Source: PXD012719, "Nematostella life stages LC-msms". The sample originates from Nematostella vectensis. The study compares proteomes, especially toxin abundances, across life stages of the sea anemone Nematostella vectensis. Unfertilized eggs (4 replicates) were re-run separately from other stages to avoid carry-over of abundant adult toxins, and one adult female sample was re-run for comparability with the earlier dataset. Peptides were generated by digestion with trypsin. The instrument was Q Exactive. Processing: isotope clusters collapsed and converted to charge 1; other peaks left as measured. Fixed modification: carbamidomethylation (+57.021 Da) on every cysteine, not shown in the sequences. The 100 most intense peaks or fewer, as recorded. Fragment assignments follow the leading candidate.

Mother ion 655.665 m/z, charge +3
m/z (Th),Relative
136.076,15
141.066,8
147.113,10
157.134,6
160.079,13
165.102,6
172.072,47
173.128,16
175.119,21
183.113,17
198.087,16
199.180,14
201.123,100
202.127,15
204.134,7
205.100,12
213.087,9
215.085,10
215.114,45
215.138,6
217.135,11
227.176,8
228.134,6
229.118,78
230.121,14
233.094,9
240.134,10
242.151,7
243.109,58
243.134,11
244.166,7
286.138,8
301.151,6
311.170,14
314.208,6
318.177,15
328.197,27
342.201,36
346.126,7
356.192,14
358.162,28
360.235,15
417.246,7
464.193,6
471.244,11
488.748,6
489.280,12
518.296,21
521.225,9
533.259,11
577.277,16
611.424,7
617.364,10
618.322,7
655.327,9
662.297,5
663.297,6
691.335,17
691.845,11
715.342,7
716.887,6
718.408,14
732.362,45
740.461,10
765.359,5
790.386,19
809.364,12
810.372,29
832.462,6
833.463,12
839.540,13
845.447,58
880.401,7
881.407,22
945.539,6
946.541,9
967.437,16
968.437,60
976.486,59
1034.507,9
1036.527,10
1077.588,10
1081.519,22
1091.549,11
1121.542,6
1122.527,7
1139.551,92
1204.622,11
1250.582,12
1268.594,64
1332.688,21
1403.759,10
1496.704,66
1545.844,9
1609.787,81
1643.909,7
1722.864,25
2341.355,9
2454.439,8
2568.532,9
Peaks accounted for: 136.076: imm. Y | 172.072: b3 | 175.119: y1 | 199.180: internal IL-28 | 201.123: internal LD-28 | 202.127: internal LD-28+i | 215.114: a4 | 215.138: internal IE-28 | 227.176: internal IL | 228.134: internal LN | 229.118: internal LD | 230.121: internal LD+i | 242.151: internal GAI | 243.109: b4 | 243.134: internal IE | 301.151: y5-17^2 | 328.197: a5 | 342.201: internal ILD | 356.192: b5 | 358.162: internal DIE | 360.235: y3 | 471.244: internal LDIE | 488.748: y8^2 | 489.280: y4 | 521.225: internal DIEY | 618.322: y5 | 691.335: y11^2 | 715.342: y6-17 | 732.362: y6 | 845.447: y7 | 976.486: y8 | 1121.542: y9-18 | 1122.527: y9-17 | 1139.551: y9 | 1250.582: y10-18 | 1268.594: y10 | 1496.704: y12 | 1609.787: y13 | 1722.864: y14
Leading candidate: GGGAILDIEYMLNEEGKR (very high, 99%)
Modifications: none
Formula: C84H137N23O29S
Theoretical neutral mass: 1963.9673 Da
Explained intensity: 62%
Protein's organism: Nematostella vectensis
Precursor neutral mass: 1963.973 Da
Residues whose order the peaks leave open: G16-K17